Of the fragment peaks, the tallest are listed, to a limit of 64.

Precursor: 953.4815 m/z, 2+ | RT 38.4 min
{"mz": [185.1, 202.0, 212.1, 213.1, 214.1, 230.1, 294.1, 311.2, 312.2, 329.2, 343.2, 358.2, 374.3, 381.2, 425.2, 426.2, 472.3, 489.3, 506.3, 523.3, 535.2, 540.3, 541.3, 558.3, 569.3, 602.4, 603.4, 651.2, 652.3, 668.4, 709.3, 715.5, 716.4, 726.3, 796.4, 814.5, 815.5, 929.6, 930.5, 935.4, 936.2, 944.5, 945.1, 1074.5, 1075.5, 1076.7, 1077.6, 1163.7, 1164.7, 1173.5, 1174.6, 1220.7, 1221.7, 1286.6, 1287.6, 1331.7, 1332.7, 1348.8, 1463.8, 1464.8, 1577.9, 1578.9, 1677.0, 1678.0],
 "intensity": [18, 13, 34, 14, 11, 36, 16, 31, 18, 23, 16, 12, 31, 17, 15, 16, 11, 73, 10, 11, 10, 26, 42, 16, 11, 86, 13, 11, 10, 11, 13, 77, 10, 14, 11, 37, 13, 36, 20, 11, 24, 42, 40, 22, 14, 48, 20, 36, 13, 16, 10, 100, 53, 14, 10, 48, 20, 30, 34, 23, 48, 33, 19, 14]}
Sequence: QTVNDQGSFDVIIDNIK
How sure: 0.99
Modifications: none; Molecular formula: C82H132N22O30; Precursor error: +0.2 ppm; Cleavages seen: 13 of 16; Precursor neutral mass: 1904.948 Da; Stretches of unproven order: Q1-T2, N15-K17
Annotated peaks: 212.1: b2-H2O, 230.1: b2, 311.2: b3-H2O, 329.2: b3, 374.3: y3, 425.2: b4-H2O, 426.2: b4-NH3, 472.3: y4-NH3, 489.3: y4, 540.3: b5-H2O, 541.3: b5-NH3, 558.3: b5, 602.4: y5, 603.4: y5 isotope, 668.4: b6-H2O, 715.5: y6, 716.4: y6 isotope, 726.3: b7-NH3, 814.5: y7, 815.5: y7 isotope, 929.6: y8, 930.5: y8 isotope, 944.5: precursor-H2O^2, 1074.5: b10-H2O, 1076.7: y9, 1077.6: y9 isotope, 1163.7: y10, 1164.7: y10 isotope, 1173.5: b11-H2O, 1174.6: b11-H2O isotope, 1220.7: y11, 1221.7: y11 isotope, 1286.6: b12-H2O, 1331.7: y12-NH3, 1332.7: y12-NH3 isotope, 1348.8: y12, 1463.8: y13, 1464.8: y13 isotope, 1577.9: y14, 1578.9: y14 isotope, 1677.0: y15, 1678.0: y15 isotope

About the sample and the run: The sample: organism: enrichment culture (Acetobacterium wieringae and Comamonas sp.); material: cells; medium: H2/bicarbonate minimal medium; treatment: no isoprene; time: 10 days. The protease here was trypsin. Acquisition details: instrument Orbitrap Fusion Lumos, fragmentation HCD. Low-resolution MS/MS; allow 0.5 m/z on fragment masses.